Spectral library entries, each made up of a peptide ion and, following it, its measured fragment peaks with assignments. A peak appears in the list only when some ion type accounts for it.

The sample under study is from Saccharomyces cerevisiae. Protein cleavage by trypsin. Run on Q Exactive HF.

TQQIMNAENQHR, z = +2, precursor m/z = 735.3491
102.0549	36 immonium E
104.0528	42 immonium M
110.0713	205 immonium H
112.0870	34 immonium R-NH3
158.0921	64 y(1)-NH3
175.1185	487 y(1)
202.1181	64 a(2)
212.1029	95 b(2)-H2O
213.0870	40 b(2)-NH3
214.1541	193 int QI-CO
230.1129	895 b(2)
242.1496	153 int QI
295.1505	33 y(2)-NH3
312.1771	127 y(2)
340.1602	37 b(3)-H2O
341.1434	124 b(3)-NH3
358.1709	524 b(3)
440.2349	80 y(3)
471.2582	143 b(4)
500.2196	38 y(8)++
554.2780	271 y(4)
611.7880	69 y(10)-H2O++
683.3237	188 y(5)
754.3597	301 y(6)
851.3725	145 y(7)-NH3
868.4002	566 y(7)
982.4197	131 y(8)-NH3
999.4408	1000 y(8)
1095.4987	32 y(9)-NH3
1112.5249	407 y(9)
1223.5663	144 y(10)-NH3
1240.5873	341 y(10)
Certainty: very high

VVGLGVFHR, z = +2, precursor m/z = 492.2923
72.0811	1000 immonium V
86.0966	724 immonium L/I
110.0712	121 immonium H
112.0869	23 immonium R-NH3
120.0806	169 immonium F
129.1021	184 int VG-CO
143.1176	75 int GL-CO
157.0970	27 int VG
158.0917	28 y(1)-NH3
171.1132	41 int GL
171.1487	568 a(2)
175.1185	217 y(1)
199.1432	160 b(2)
228.1333	29 int GLG
256.1649	131 b(3)
285.1348	19 int FH
295.1503	32 y(2)-NH3
308.1707	27 y(5)++
312.1780	39 y(2)
327.2017	18 int VGLG
364.7131	30 y(6)++
393.2246	28 y(7)++
442.2223	24 y(3)-NH3
459.2454	79 y(3)
558.3123	35 y(4)
615.3346	221 y(5)
728.4175	33 y(6)
768.4177	38 y(7)-NH3
785.4402	402 y(7)
884.5118	28 y(8)
Certainty: very high